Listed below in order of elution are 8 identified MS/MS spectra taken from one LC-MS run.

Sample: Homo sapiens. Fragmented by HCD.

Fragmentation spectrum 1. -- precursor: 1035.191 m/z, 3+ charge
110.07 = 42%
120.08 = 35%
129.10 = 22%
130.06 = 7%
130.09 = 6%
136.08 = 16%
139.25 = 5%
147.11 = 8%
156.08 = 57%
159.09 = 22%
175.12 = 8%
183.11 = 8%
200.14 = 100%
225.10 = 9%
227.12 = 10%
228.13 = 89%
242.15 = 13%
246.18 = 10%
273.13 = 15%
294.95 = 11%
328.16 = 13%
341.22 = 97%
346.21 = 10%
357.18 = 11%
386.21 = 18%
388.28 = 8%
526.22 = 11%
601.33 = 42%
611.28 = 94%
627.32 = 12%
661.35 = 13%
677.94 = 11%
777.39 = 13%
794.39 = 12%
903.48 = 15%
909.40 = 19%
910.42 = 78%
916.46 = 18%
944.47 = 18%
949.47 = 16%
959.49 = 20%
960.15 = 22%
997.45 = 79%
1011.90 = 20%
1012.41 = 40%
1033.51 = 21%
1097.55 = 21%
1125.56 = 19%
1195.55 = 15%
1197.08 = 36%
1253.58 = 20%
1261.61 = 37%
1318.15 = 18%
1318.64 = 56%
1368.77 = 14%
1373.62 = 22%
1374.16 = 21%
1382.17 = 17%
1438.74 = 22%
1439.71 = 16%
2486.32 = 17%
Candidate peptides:
#1 NLLQLEAQEHLQLDFWKSPTTPGETAH - fairly confident
Peak identities:
110.07 = 42% <imm(H)>
120.08 = 35% <imm(F)>
129.10 = 22% <?>
130.06 = 7% <?>
130.09 = 6% <?>
136.08 = 16% <?>
139.25 = 5% <?>
147.11 = 8% <?>
156.08 = 57% <y1>
159.09 = 22% <imm(W)>
175.12 = 8% <?>
183.11 = 8% <?>
200.14 = 100% <a2>
225.10 = 9% <?>
227.12 = 10% <y2>
228.13 = 89% <b2>
242.15 = 13% <int(LQ)>
246.18 = 10% <?>
273.13 = 15% <?>
294.95 = 11% <?>
328.16 = 13% <y3>
341.22 = 97% <b3>
346.21 = 10% <?>
357.18 = 11% <int(QLD)>
386.21 = 18% <?>
388.28 = 8% <?>
526.22 = 11% <?>
601.33 = 42% <?>
611.28 = 94% <y6>
627.32 = 12% <?>
661.35 = 13% <?>
677.94 = 11% <?>
777.39 = 13% <?>
794.39 = 12% <?>
903.48 = 15% <?>
909.40 = 19% <?>
910.42 = 78% <y9>
916.46 = 18% <?>
944.47 = 18% <?>
949.47 = 16% <?>
959.49 = 20% <?>
960.15 = 22% <?>
997.45 = 79% <y10>
1011.90 = 20% <?>
1012.41 = 40% <?>
1033.51 = 21% <?>
1097.55 = 21% <b18^2>
1125.56 = 19% <y11>
1195.55 = 15% <?>
1197.08 = 36% <y21^2>
1253.58 = 20% <?>
1261.61 = 37% <y22^2>
1318.15 = 18% <y23^2>
1318.64 = 56% <y23^2 13C>
1368.77 = 14% <?>
1373.62 = 22% <?>
1374.16 = 21% <?>
1382.17 = 17% <y24^2>
1438.74 = 22% <y25^2>
1439.71 = 16% <?>
2486.32 = 17% <?>

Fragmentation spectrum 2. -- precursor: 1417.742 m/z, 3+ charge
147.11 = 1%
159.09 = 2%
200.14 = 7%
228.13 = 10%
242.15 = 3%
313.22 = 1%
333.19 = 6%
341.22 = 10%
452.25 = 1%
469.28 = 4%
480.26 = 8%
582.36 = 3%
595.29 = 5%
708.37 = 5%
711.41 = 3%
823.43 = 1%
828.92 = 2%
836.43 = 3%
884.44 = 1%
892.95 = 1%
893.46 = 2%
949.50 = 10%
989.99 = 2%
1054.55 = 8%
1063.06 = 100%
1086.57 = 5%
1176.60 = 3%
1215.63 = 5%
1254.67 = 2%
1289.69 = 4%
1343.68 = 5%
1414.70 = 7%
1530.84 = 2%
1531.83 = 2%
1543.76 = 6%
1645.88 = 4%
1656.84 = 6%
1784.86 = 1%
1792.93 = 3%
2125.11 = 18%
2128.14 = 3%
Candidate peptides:
#1 TFVGDQVLEIVPSNEEQIKNLLQLEAQEHLQLDFWK - fairly confident
Peak identities:
147.11 = 1% <y1>
159.09 = 2% <imm(W)>
200.14 = 7% <int(QV-28)>
228.13 = 10% <int(QV)>
242.15 = 3% <int(QI)>
313.22 = 1% <?>
333.19 = 6% <y2>
341.22 = 10% <int(QVL)>
452.25 = 1% <?>
469.28 = 4% <int(NLLQ)>
480.26 = 8% <y3>
582.36 = 3% <?>
595.29 = 5% <y4>
708.37 = 5% <y5>
711.41 = 3% <?>
823.43 = 1% <?>
828.92 = 2% <y13^2>
836.43 = 3% <y6>
884.44 = 1% <y14-17^2>
892.95 = 1% <y14^2>
893.46 = 2% <y14^2 13C>
949.50 = 10% <?>
989.99 = 2% <?>
1054.55 = 8% <y17-17^2>
1063.06 = 100% <y17^2>
1086.57 = 5% <y8>
1176.60 = 3% <?>
1215.63 = 5% <y9>
1254.67 = 2% <?>
1289.69 = 4% <?>
1343.68 = 5% <y10>
1414.70 = 7% <y11>
1530.84 = 2% <?>
1531.83 = 2% <?>
1543.76 = 6% <y12>
1645.88 = 4% <?>
1656.84 = 6% <y13>
1784.86 = 1% <?>
1792.93 = 3% <?>
2125.11 = 18% <y17>
2128.14 = 3% <?>

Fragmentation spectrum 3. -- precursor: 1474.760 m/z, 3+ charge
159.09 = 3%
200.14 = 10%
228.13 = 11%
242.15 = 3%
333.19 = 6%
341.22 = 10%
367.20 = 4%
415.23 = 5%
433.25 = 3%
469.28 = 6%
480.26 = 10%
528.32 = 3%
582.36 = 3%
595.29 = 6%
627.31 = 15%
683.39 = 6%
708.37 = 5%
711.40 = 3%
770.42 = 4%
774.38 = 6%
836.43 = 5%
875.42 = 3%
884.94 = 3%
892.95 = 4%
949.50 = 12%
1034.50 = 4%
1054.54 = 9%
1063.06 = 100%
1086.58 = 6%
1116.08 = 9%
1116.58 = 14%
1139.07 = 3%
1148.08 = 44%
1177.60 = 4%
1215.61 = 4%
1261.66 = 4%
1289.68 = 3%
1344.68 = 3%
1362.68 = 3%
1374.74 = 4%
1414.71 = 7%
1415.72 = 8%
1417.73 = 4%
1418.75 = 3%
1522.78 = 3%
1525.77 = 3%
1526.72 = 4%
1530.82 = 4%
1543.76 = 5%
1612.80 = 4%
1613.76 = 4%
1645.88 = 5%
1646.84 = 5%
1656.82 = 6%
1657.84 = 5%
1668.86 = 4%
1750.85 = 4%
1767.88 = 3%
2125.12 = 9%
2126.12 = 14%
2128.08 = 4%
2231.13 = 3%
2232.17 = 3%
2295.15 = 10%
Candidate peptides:
#1 (ac)-ETFVGDQVLEIVPSNEEQIKNLLQLEAQEHLQLDFWK - fairly confident
Peak identities:
159.09 = 3% <imm(W)>
200.14 = 10% <int(QV-28)>
228.13 = 11% <int(QV)>
242.15 = 3% <int(QI)>
333.19 = 6% <y2>
341.22 = 10% <int(QVL)>
367.20 = 4% <?>
415.23 = 5% <?>
433.25 = 3% <?>
469.28 = 6% <int(NLLQ)>
480.26 = 10% <y3>
528.32 = 3% <?>
582.36 = 3% <?>
595.29 = 6% <y4>
627.31 = 15% <?>
683.39 = 6% <?>
708.37 = 5% <y5>
711.40 = 3% <?>
770.42 = 4% <?>
774.38 = 6% <?>
836.43 = 5% <y6>
875.42 = 3% <?>
884.94 = 3% <?>
892.95 = 4% <y14^2>
949.50 = 12% <y7>
1034.50 = 4% <?>
1054.54 = 9% <y17-17^2>
1063.06 = 100% <y17^2>
1086.58 = 6% <y8>
1116.08 = 9% <?>
1116.58 = 14% <?>
1139.07 = 3% <?>
1148.08 = 44% <?>
1177.60 = 4% <?>
1215.61 = 4% <y9>
1261.66 = 4% <?>
1289.68 = 3% <?>
1344.68 = 3% <?>
1362.68 = 3% <?>
1374.74 = 4% <?>
1414.71 = 7% <y11>
1415.72 = 8% <y11 13C>
1417.73 = 4% <?>
1418.75 = 3% <?>
1522.78 = 3% <?>
1525.77 = 3% <y25^2>
1526.72 = 4% <y12-17>
1530.82 = 4% <?>
1543.76 = 5% <y12>
1612.80 = 4% <?>
1613.76 = 4% <?>
1645.88 = 5% <?>
1646.84 = 5% <?>
1656.82 = 6% <y13>
1657.84 = 5% <?>
1668.86 = 4% <b29^2>
1750.85 = 4% <?>
1767.88 = 3% <y14-17>
2125.12 = 9% <y17>
2126.12 = 14% <y36^2>
2128.08 = 4% <?>
2231.13 = 3% <?>
2232.17 = 3% <?>
2295.15 = 10% <?>

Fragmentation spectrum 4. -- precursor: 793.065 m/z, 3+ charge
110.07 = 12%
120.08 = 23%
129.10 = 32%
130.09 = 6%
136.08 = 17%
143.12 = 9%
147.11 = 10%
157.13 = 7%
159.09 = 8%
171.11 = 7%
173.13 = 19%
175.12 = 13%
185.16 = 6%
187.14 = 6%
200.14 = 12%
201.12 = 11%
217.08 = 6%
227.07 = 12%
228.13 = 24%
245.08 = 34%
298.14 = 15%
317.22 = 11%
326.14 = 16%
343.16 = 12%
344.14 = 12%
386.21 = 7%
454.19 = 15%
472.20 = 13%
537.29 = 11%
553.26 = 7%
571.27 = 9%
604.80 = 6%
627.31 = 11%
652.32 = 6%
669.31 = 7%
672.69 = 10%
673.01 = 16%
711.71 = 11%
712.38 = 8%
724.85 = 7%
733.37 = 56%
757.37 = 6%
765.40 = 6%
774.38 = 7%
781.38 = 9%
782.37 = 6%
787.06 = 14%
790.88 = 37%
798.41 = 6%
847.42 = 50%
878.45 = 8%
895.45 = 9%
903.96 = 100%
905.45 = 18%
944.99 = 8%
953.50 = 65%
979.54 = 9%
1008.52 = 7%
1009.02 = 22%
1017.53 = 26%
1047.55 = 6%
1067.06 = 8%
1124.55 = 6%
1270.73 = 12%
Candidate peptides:
#1 EDVQVLLDKENEEMLFNRR - confident
Peak identities:
110.07 = 12% <?>
120.08 = 23% <imm(F)>
129.10 = 32% <?>
130.09 = 6% <?>
136.08 = 17% <?>
143.12 = 9% <?>
147.11 = 10% <?>
157.13 = 7% <?>
159.09 = 8% <?>
171.11 = 7% <?>
173.13 = 19% <?>
175.12 = 13% <y1>
185.16 = 6% <?>
187.14 = 6% <?>
200.14 = 12% <int(VQ-28)>
201.12 = 11% <?>
217.08 = 6% <a2>
227.07 = 12% <b2-18>
228.13 = 24% <int(VQ)>
245.08 = 34% <b2>
298.14 = 15% <?>
317.22 = 11% <?>
326.14 = 16% <b3-18>
343.16 = 12% <int(DVQ)>
344.14 = 12% <b3>
386.21 = 7% <?>
454.19 = 15% <b4-18>
472.20 = 13% <b4>
537.29 = 11% <?>
553.26 = 7% <b5-18>
571.27 = 9% <b5>
604.80 = 6% <y9^2>
627.31 = 11% <?>
652.32 = 6% <?>
669.31 = 7% <y10^2>
672.69 = 10% <?>
673.01 = 16% <?>
711.71 = 11% <y17^3>
712.38 = 8% <?>
724.85 = 7% <y11-17^2>
733.37 = 56% <y11^2>
757.37 = 6% <?>
765.40 = 6% <?>
774.38 = 7% <?>
781.38 = 9% <?>
782.37 = 6% <y12-17^2>
787.06 = 14% <prec-18^3>
790.88 = 37% <y12^2>
798.41 = 6% <?>
847.42 = 50% <y13^2>
878.45 = 8% <?>
895.45 = 9% <b8-17>
903.96 = 100% <y14^2>
905.45 = 18% <?>
944.99 = 8% <y15-17^2>
953.50 = 65% <y15^2>
979.54 = 9% <?>
1008.52 = 7% <y16-18^2>
1009.02 = 22% <y16-17^2>
1017.53 = 26% <y16^2>
1047.55 = 6% <?>
1067.06 = 8% <y17^2>
1124.55 = 6% <?>
1270.73 = 12% <?>

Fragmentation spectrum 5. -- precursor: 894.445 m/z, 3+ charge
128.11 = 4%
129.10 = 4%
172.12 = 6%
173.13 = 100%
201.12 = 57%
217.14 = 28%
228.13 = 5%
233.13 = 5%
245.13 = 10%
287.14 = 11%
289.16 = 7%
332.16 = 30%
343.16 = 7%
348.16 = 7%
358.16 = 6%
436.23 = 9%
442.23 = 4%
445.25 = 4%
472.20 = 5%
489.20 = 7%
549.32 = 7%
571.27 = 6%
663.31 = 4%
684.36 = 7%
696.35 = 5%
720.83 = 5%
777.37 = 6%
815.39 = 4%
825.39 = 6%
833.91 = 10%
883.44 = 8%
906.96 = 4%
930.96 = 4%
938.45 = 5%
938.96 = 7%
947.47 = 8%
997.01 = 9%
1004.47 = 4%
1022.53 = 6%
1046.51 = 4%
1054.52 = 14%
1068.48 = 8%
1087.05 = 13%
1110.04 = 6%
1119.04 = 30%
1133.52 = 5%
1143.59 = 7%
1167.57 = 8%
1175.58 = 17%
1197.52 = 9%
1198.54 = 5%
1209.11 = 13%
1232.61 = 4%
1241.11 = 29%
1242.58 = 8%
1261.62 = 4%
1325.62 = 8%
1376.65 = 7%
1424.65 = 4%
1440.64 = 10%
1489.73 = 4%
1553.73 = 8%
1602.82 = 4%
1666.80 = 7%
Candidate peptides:
#1 SIMIEDVQVLLDKENEEM(ox)LFNR - confident
Peak identities:
128.11 = 4% <?>
129.10 = 4% <?>
172.12 = 6% <?>
173.13 = 100% <a2>
201.12 = 57% <b2>
217.14 = 28% <int(IM-28)>
228.13 = 5% <int(VQ)>
233.13 = 5% <?>
245.13 = 10% <int(IM)>
287.14 = 11% <?>
289.16 = 7% <y2>
332.16 = 30% <b3>
343.16 = 7% <int(DVQ)>
348.16 = 7% <?>
358.16 = 6% <int(IED)>
436.23 = 9% <y3>
442.23 = 4% <int(DVQV)>
445.25 = 4% <b4>
472.20 = 5% <int(EDVQ)>
489.20 = 7% <int(MIED)>
549.32 = 7% <y4>
571.27 = 6% <?>
663.31 = 4% <y10^2>
684.36 = 7% <?>
696.35 = 5% <y5>
720.83 = 5% <y11^2>
777.37 = 6% <y12^2>
815.39 = 4% <?>
825.39 = 6% <y6>
833.91 = 10% <y13^2>
883.44 = 8% <y14^2>
906.96 = 4% <?>
930.96 = 4% <?>
938.45 = 5% <?>
938.96 = 7% <y15-17^2>
947.47 = 8% <y15^2>
997.01 = 9% <y16^2>
1004.47 = 4% <y8-64>
1022.53 = 6% <y17-64^2>
1046.51 = 4% <?>
1054.52 = 14% <y17^2>
1068.48 = 8% <y8>
1087.05 = 13% <y18-64^2>
1110.04 = 6% <y18-18^2>
1119.04 = 30% <y18^2>
1133.52 = 5% <y9-64>
1143.59 = 7% <y19-64^2>
1167.57 = 8% <?>
1175.58 = 17% <y19^2>
1197.52 = 9% <y9>
1198.54 = 5% <?>
1209.11 = 13% <y20-64^2>
1232.61 = 4% <?>
1241.11 = 29% <y20^2>
1242.58 = 8% <?>
1261.62 = 4% <y10-64>
1325.62 = 8% <y10>
1376.65 = 7% <y11-64>
1424.65 = 4% <?>
1440.64 = 10% <y11>
1489.73 = 4% <y12-64>
1553.73 = 8% <y12>
1602.82 = 4% <?>
1666.80 = 7% <y13>

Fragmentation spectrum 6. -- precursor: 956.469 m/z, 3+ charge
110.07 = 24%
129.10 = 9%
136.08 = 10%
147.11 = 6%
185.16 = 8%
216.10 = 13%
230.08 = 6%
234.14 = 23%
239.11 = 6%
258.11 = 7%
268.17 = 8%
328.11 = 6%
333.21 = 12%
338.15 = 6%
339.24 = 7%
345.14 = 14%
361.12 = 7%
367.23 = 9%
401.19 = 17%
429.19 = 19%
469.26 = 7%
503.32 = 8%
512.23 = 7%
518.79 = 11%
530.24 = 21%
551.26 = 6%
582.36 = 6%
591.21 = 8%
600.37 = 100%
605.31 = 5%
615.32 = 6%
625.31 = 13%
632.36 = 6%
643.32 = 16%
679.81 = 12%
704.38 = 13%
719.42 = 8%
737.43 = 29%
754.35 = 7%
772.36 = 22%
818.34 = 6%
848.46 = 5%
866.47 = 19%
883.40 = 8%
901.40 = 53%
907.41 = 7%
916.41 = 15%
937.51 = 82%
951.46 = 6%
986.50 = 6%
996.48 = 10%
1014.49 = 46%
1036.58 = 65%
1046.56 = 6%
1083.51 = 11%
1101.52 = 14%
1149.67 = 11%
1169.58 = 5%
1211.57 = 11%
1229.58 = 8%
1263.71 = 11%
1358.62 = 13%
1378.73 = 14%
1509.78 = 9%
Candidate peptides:
#1 GAYHTLEEISQEMDNLVAEHPGLVSK - confident
Peak identities:
110.07 = 24% <imm(H)>
129.10 = 9% <y1-18>
136.08 = 10% <imm(Y)>
147.11 = 6% <y1>
185.16 = 8% <?>
216.10 = 13% <int(SQ)>
230.08 = 6% <int(DN)>
234.14 = 23% <y2>
239.11 = 6% <int(HT)>
258.11 = 7% <int(QE)>
268.17 = 8% <int(PGL)>
328.11 = 6% <?>
333.21 = 12% <y3>
338.15 = 6% <int(AEH)>
339.24 = 7% <?>
345.14 = 14% <int(SQE)>
361.12 = 7% <int(MDN)>
367.23 = 9% <int(PGLV)>
401.19 = 17% <a4>
429.19 = 19% <b4>
469.26 = 7% <y9^2>
503.32 = 8% <y5>
512.23 = 7% <b5-18>
518.79 = 11% <y10^2>
530.24 = 21% <b5>
551.26 = 6% <b10^2>
582.36 = 6% <y6-18>
591.21 = 8% <?>
600.37 = 100% <y6>
605.31 = 5% <?>
615.32 = 6% <a6>
625.31 = 13% <b6-18>
632.36 = 6% <y12^2>
643.32 = 16% <b6>
679.81 = 12% <b12^2>
704.38 = 13% <?>
719.42 = 8% <y7-18>
737.43 = 29% <y7>
754.35 = 7% <b7-18>
772.36 = 22% <b7>
818.34 = 6% <?>
848.46 = 5% <y8-18>
866.47 = 19% <y8>
883.40 = 8% <b8-18>
901.40 = 53% <b8>
907.41 = 7% <b16-18^2>
916.41 = 15% <b16^2>
937.51 = 82% <y9>
951.46 = 6% <?>
986.50 = 6% <a9>
996.48 = 10% <b9-18>
1014.49 = 46% <b9>
1036.58 = 65% <y10>
1046.56 = 6% <?>
1083.51 = 11% <b10-18>
1101.52 = 14% <b10>
1149.67 = 11% <y11>
1169.58 = 5% <y21^2>
1211.57 = 11% <?>
1229.58 = 8% <b11>
1263.71 = 11% <y12>
1358.62 = 13% <b12>
1378.73 = 14% <y13>
1509.78 = 9% <y14>

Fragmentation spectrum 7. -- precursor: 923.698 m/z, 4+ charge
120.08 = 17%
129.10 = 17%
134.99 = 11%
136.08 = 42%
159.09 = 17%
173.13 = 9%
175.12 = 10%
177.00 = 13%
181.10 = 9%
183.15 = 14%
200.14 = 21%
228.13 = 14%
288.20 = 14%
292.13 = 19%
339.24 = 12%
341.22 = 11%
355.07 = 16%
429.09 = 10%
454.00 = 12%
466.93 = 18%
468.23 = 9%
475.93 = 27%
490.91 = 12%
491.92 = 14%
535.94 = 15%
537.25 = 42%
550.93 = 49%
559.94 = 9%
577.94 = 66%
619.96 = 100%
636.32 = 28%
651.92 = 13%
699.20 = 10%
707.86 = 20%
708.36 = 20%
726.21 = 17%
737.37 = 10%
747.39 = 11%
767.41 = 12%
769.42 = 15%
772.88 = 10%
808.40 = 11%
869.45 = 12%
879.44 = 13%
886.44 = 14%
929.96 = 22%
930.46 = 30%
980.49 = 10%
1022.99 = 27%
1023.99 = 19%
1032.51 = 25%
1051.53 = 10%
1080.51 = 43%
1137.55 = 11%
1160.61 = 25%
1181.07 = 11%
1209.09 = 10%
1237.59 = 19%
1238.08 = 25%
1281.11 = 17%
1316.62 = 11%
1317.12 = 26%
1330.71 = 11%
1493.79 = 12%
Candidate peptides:
#1 (ac)-GPIC(cam)SVIYQASGGSIDWSYDYGIKYSFAFELR - fairly confident
Peak identities:
120.08 = 17% <imm(F)>
129.10 = 17% <?>
134.99 = 11% <?>
136.08 = 42% <imm(Y)>
159.09 = 17% <imm(W)>
173.13 = 9% <?>
175.12 = 10% <y1>
177.00 = 13% <?>
181.10 = 9% <?>
183.15 = 14% <?>
200.14 = 21% <?>
228.13 = 14% <?>
288.20 = 14% <y2>
292.13 = 19% <?>
339.24 = 12% <?>
341.22 = 11% <?>
355.07 = 16% <?>
429.09 = 10% <?>
454.00 = 12% <?>
466.93 = 18% <?>
468.23 = 9% <?>
475.93 = 27% <?>
490.91 = 12% <?>
491.92 = 14% <?>
535.94 = 15% <?>
537.25 = 42% <?>
550.93 = 49% <?>
559.94 = 9% <?>
577.94 = 66% <?>
619.96 = 100% <?>
636.32 = 28% <?>
651.92 = 13% <?>
699.20 = 10% <?>
707.86 = 20% <?>
708.36 = 20% <?>
726.21 = 17% <?>
737.37 = 10% <?>
747.39 = 11% <y12^2>
767.41 = 12% <?>
769.42 = 15% <?>
772.88 = 10% <?>
808.40 = 11% <?>
869.45 = 12% <y7>
879.44 = 13% <?>
886.44 = 14% <y14^2>
929.96 = 22% <y15^2>
930.46 = 30% <y15^2 13C>
980.49 = 10% <?>
1022.99 = 27% <y16^2>
1023.99 = 19% <?>
1032.51 = 25% <y8>
1051.53 = 10% <?>
1080.51 = 43% <y17^2>
1137.55 = 11% <?>
1160.61 = 25% <y9>
1181.07 = 11% <?>
1209.09 = 10% <y20^2>
1237.59 = 19% <y21^2>
1238.08 = 25% <?>
1281.11 = 17% <y22^2>
1316.62 = 11% <y23^2>
1317.12 = 26% <y23^2 13C>
1330.71 = 11% <y11>
1493.79 = 12% <y12>

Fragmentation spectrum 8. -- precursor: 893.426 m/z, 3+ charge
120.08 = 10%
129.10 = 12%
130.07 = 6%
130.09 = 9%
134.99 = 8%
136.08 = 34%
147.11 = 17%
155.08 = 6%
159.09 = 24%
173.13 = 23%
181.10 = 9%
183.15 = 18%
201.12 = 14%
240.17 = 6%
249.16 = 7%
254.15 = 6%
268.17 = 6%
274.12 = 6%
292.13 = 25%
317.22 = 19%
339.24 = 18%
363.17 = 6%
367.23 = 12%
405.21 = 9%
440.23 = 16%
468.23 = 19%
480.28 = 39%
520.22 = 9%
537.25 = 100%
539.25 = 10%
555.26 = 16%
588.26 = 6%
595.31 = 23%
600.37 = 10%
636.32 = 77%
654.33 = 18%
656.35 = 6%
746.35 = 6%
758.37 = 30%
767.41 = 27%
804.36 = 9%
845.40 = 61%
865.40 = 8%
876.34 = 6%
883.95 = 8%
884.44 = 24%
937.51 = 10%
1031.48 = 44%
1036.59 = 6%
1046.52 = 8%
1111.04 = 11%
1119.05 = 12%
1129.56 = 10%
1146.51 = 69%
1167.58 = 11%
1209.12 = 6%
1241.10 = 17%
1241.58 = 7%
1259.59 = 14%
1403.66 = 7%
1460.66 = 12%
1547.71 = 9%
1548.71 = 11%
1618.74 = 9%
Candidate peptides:
#1 (ac)-GPIC(cam)SVIYQASGGSIDWSYDYGIK - confident
Peak identities:
120.08 = 10% <?>
129.10 = 12% <y1-18>
130.07 = 6% <?>
130.09 = 9% <y1-17>
134.99 = 8% <?>
136.08 = 34% <imm(Y)>
147.11 = 17% <y1>
155.08 = 6% <?>
159.09 = 24% <imm(W)>
173.13 = 23% <?>
181.10 = 9% <?>
183.15 = 18% <?>
201.12 = 14% <?>
240.17 = 6% <?>
249.16 = 7% <?>
254.15 = 6% <?>
268.17 = 6% <?>
274.12 = 6% <?>
292.13 = 25% <?>
317.22 = 19% <y3>
339.24 = 18% <?>
363.17 = 6% <int(YQA)>
367.23 = 12% <?>
405.21 = 9% <int(IYQ)>
440.23 = 16% <?>
468.23 = 19% <?>
480.28 = 39% <y4>
520.22 = 9% <?>
537.25 = 100% <?>
539.25 = 10% <?>
555.26 = 16% <?>
588.26 = 6% <?>
595.31 = 23% <y5>
600.37 = 10% <?>
636.32 = 77% <?>
654.33 = 18% <?>
656.35 = 6% <?>
746.35 = 6% <?>
758.37 = 30% <y6>
767.41 = 27% <?>
804.36 = 9% <?>
845.40 = 61% <y7>
865.40 = 8% <y16-17^2>
876.34 = 6% <?>
883.95 = 8% <?>
884.44 = 24% <?>
937.51 = 10% <?>
1031.48 = 44% <y8>
1036.59 = 6% <?>
1046.52 = 8% <?>
1111.04 = 11% <?>
1119.05 = 12% <?>
1129.56 = 10% <?>
1146.51 = 69% <y9>
1167.58 = 11% <?>
1209.12 = 6% <?>
1241.10 = 17% <?>
1241.58 = 7% <y22^2>
1259.59 = 14% <y10>
1403.66 = 7% <y12>
1460.66 = 12% <y13>
1547.71 = 9% <y14>
1548.71 = 11% <y14 13C>
1618.74 = 9% <y15>